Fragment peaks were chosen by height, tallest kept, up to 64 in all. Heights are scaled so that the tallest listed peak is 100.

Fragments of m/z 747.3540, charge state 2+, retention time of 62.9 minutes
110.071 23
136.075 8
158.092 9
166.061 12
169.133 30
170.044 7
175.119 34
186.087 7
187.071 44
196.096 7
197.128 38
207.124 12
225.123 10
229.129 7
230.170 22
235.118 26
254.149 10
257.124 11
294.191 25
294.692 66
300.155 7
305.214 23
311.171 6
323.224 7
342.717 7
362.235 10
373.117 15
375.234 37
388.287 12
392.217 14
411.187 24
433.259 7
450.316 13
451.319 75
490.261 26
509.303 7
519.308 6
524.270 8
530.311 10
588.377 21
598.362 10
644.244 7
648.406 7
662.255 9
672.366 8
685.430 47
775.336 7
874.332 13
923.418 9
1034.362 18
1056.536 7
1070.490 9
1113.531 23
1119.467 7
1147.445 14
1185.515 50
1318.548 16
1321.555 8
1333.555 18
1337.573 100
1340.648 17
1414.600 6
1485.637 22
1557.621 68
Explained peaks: 175.119: y1 | 375.234: y3 | 490.261: y4 | 362.235: b1 | 509.303: b2 | 672.366: b3 | 1119.467: b7 | 158.092: y1-NH3 | 136.075: immonium Y | 305.214: tag ion
Likeliest peptide: (tmtpro)-GFYC(cam)GDDSIR
P(correct): 90%
Also possible: none in contention
Precursor error: -0.4 ppm; Explained intensity: 14%; Cleavages seen: 6 of 9; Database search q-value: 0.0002

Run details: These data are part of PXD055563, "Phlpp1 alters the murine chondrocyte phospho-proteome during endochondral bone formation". Biological source: Mus musculus. Conditions of this sample: material: chondrocytes; extract: total protein (unenriched); fraction: 11. For digestion, trypsin was used. Instrument = Orbitrap Fusion Lumos.